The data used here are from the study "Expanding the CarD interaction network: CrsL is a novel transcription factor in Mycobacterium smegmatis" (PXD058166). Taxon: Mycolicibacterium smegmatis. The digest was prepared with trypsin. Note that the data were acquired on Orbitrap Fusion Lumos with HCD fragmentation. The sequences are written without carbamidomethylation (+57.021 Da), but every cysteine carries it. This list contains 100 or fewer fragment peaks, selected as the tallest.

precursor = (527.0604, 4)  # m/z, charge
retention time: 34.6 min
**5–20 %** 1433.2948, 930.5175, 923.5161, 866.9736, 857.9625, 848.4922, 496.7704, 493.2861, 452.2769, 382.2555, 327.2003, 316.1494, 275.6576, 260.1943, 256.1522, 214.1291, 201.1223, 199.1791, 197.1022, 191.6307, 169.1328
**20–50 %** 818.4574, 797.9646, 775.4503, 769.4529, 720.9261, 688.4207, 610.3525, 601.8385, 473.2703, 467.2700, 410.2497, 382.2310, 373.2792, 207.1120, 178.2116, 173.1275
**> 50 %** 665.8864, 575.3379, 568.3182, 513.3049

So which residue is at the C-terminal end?
Lysine, written K.

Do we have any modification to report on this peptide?
Nope.

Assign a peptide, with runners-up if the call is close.
GRPVTGPGNRPLKSLSDLLK
Chance of being right: 99%
Not ruled out: none

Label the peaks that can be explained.
173.1275 internal VT-CO, 197.1022 b2-NH3, 201.1223 internal VT, 214.1291 b2, 256.1522 b5²⁺, 260.1943 y2, 275.6576 b6-H2O²⁺, 316.1494 internal LSD, 373.2792 y3, 382.2555 a4, 410.2497 b4, 452.2769 y8²⁺, 473.2703 b14³⁺, 493.2861 b5-H2O, 496.7704 b10²⁺, 513.3049 y14³⁺, 568.3182 b6, 575.3379 y5, 601.8385 b12²⁺, 665.8864 b13²⁺, 688.4207 y6, 720.9261 y13²⁺, 769.4529 y14²⁺, 775.4503 y7, 797.9646 y15²⁺, 848.4922 y16²⁺, 857.9625 b17-H2O²⁺, 866.9736 b17²⁺, 923.5161 b18²⁺

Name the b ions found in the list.
b2, b4, b5, b6, b10, b12, b13, b14, b17 and b18.

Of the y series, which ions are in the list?
y2, y3, y5, y6, y7, y8, y13, y14, y15 and y16.

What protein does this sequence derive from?
DNA-directed RNA polymerase subunit beta' (rpoC, A0QS66), residues 388 to 407.

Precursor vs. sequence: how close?
The expected m/z is 527.0602, making the error +0.4 ppm.